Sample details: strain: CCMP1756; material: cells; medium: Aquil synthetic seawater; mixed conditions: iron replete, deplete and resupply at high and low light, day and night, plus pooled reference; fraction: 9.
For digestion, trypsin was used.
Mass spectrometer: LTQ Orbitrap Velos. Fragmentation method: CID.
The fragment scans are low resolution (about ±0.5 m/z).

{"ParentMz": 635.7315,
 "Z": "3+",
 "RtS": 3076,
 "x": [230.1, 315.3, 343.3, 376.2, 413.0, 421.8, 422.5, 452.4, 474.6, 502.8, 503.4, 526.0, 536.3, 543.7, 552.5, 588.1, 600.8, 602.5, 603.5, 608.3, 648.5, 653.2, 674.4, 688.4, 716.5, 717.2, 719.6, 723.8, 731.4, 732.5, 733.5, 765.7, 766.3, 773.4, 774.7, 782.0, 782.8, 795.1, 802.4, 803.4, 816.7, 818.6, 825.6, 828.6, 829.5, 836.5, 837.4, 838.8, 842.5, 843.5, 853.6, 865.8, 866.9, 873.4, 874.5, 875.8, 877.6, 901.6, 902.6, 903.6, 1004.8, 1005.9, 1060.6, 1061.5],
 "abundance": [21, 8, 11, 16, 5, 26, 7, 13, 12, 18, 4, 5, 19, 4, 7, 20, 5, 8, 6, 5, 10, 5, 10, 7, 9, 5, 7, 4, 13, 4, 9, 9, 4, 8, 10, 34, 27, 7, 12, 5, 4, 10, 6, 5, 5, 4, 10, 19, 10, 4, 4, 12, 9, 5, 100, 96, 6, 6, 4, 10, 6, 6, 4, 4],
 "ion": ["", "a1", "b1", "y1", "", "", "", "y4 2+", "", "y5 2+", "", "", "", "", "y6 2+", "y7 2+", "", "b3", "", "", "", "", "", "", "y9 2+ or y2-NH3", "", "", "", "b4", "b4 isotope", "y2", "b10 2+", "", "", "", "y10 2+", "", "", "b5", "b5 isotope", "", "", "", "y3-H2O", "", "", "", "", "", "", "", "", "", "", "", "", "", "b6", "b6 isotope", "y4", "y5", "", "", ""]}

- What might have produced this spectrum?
  1. [+229.1629]-IMQEAVTGLK[+229.1629]K[+229.1629] - 0.99